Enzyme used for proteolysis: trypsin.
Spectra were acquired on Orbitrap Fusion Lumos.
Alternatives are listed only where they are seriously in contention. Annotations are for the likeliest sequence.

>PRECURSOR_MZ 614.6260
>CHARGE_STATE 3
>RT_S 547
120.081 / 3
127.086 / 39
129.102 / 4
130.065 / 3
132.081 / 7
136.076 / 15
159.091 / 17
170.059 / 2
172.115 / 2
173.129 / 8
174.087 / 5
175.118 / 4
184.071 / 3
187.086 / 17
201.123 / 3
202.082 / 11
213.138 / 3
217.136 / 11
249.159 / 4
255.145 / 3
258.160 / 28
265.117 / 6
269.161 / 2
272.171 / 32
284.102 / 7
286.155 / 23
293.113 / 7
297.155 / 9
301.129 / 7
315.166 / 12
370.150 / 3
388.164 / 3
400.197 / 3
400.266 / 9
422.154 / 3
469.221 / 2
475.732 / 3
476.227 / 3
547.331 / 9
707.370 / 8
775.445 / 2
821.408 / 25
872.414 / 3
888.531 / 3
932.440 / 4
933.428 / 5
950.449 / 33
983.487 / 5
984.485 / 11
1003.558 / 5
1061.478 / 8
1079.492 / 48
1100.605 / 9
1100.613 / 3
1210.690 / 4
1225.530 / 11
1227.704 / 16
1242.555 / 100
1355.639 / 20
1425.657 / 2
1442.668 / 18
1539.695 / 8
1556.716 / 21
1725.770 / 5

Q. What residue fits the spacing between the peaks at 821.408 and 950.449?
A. A difference of 129.041 is observed; it matches glutamate (E), residue mass 129.043.

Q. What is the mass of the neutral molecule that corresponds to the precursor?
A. Neutral mass = 3 × (m/z − 1.00728) = 1840.856 Da.

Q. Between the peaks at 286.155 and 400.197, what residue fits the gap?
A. Peak-to-peak difference 114.042; matches asparagine (N), residue mass 114.043.

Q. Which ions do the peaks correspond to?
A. 175.118 y1+ +R, 272.171 y2+ +P, 400.266 y3+ +K, 547.331 y4+ +F, 707.370 y5+ +C[Carbamidomethyl], 821.408 y6+ +N, 950.449 y7+ +E, 475.732 y7++, 1079.492 y8+ +E, 1242.555 y9+ +Y, 1355.639 y10+ +I, 1442.668 y11+ +S, 1556.716 y12+ +N, 286.155 b2+ +VW, 400.197 b3+ +N, 255.145 y2-NH3+, 932.440 y7-H2O+, 933.428 y7-NH3+, 1061.478 y8-H2O+, 1225.530 y9-NH3+, 1425.657 y11-NH3+, 1539.695 y12-NH3+, 1725.770 y13-NH3+, 469.221 b4-H2O+, 258.160 a2+, 173.129 internal SI-CO, 174.087 internal NS-CO, 184.071 internal NS-H2O, 201.123 internal SI, 202.082 internal NS, 265.117 internal YE-CO, 293.113 internal YE, 297.155 internal NSI-H2O, 301.129 internal WN, 315.166 internal NSI, 370.150 internal WNS-H2O, 388.164 internal WNS, 422.154 internal YEE, 120.081 Imm-F, 136.076 Imm-Y, 159.091 Imm-W

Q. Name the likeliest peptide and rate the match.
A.
  VWNSIYEENC[Carbamidomethyl]FKPR (prob. 99%)

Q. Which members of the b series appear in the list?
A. b2 and b3.

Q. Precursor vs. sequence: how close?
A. The computed m/z is 614.6262; the error is therefore -0.3 ppm.

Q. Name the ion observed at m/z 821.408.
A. At m/z 821.408 the ion is y6+, which denotes the last 6 residues (NCFKPR), charge 1+.

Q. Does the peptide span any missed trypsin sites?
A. The peptide contains none.